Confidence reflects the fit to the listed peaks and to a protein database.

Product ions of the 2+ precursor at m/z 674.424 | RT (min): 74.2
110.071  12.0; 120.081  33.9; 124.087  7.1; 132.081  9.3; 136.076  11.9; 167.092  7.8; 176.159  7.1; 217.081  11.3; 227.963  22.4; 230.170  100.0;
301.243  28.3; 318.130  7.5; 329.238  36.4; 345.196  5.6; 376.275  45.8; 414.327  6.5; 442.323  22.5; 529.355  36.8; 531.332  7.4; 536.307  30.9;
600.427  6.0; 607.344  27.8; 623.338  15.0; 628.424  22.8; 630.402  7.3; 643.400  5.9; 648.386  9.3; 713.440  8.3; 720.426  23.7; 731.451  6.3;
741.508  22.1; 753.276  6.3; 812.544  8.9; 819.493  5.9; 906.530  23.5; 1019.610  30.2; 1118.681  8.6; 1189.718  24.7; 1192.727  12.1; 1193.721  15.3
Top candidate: [TMT6plex]-VLSVLAC[Carbamidomethyl]K[TMT6plex] [0.99]
Modified residues: a TMT 6/10/11-plex tag on the N-terminus, carbamidomethylation on C7 and a TMT 6/10/11-plex tag on K8; Calculated mass: 1346.8361 Da; Bonds covered: 7 of 7; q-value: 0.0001; Organism: Drosophila melanogaster; Observed mass: 1346.833 Da; Stretches of unproven order: none
Fragment assignments:
230.170,tag ion
301.243,a1
329.238,b1
376.275,y1
414.327,a2
442.323,b2
529.355,b3
536.307,y2
600.427,a4
607.344,y3
628.424,b4
720.426,y4
741.508,b5
812.544,b6
819.493,y5
906.530,y6
1019.610,y7

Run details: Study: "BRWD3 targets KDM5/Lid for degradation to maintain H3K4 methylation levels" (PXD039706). This one is from Drosophila melanogaster. Sample details: material: embryos; time: 18-24 h after egg laying; extract: anti-HA immunoprecipitation; mixed conditions: BRWD3-HA IP and Oregon-R control IP, 3 replicates each. Proteins were cut into peptides with trypsin. Spectra were acquired by HCD fragmentation; the instrument was Orbitrap Fusion.